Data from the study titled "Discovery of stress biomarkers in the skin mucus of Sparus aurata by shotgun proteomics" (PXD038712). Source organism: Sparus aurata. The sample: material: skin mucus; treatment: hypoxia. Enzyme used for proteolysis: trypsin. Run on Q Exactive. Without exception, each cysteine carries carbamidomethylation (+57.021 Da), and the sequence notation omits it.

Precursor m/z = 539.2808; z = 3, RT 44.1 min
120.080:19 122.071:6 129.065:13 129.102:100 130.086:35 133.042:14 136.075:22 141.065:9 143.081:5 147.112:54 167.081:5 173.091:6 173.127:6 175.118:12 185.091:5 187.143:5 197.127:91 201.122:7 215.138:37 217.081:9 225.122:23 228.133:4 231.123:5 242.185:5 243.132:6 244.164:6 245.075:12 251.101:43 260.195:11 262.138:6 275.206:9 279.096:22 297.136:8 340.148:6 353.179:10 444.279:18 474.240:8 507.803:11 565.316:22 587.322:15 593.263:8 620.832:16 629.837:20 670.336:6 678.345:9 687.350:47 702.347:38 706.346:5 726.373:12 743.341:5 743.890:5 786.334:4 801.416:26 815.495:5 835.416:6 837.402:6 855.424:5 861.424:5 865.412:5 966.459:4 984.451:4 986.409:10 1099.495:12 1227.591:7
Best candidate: ELDEDNIRNELKK, 99%
Mods: none
Formula: C67H114N20O26
Calculated mass: 1614.8213 Da
Precursor error: -0.5 ppm
Share of listed intensity explained: 42%
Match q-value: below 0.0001
From protein: Coactosin-like protein (COTL1, A0A671UQZ4)
Organism: Sparus aurata
Measured neutral mass: 1614.821 Da
Order not fixed by the main ion series: N6-N9, E10-L11
Interpreted peaks: 129.102 [y1-H2O+] | 130.086 [y1-NH3+] | 147.112 [y1+] | 215.138 [a2+] | 225.122 [b2-H2O+] | 243.132 [b2+] | 275.206 [y2+] | 340.148 [b3-H2O+] | 507.803 [y8++] | 565.316 [y9++] | 620.832 [y10-H2O++] | 629.837 [y10++] | 678.345 [y11-H2O++] | 687.350 [y11++] | 743.890 [y12++] | 1099.495 [b9+]
Probably co-isolated: DYVDINGQR (2+), giving 175.118 [y1+] | 279.096 [b2+] | 474.240 [y4+] | 587.322 [y5+] | 702.347 [y6+] | 801.416 [y7+]